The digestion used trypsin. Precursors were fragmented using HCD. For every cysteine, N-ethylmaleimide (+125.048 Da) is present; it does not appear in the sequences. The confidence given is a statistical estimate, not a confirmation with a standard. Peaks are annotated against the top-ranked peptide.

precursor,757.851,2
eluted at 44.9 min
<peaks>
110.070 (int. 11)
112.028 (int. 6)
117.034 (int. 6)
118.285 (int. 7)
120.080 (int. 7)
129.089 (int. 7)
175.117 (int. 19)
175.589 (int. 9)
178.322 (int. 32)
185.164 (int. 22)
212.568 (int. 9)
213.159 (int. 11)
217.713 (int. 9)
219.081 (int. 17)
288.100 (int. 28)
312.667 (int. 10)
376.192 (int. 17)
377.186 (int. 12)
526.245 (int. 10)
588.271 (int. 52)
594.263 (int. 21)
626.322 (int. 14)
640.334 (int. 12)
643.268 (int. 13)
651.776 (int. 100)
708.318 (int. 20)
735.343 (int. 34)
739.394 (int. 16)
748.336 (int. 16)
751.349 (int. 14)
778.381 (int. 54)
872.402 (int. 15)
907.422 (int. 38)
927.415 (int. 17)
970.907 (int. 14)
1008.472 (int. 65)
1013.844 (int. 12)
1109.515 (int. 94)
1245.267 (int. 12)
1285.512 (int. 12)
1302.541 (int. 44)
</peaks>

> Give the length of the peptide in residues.
A total of 14 residues.

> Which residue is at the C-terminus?
R (arginine).

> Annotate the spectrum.
175.117 is y1 +R | 376.192 is y3 +SN | 588.271 is y5 +PD | 735.343 is y6 +F | 872.402 is y7 +H | 594.263 is y11++ | 1302.541 is y12 +D | 651.776 is y12++ | 708.318 is y13++ +I | 213.159 is b2 +VI | 1285.512 is y12-NH3 | 643.268 is y12-NH3++ | 185.164 is a2 | 110.070 is immonium H | 120.080 is immonium F

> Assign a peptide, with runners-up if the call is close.
VIDGGNSHFPDSNR (confident, 99%)

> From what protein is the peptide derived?
6-phosphogluconate dehydrogenase, decarboxylating (AAT19DRAFT_15167, A0A2T0A6H7, Rhodotorula toruloides), residues 100 to 113 (shared; other genes: 2).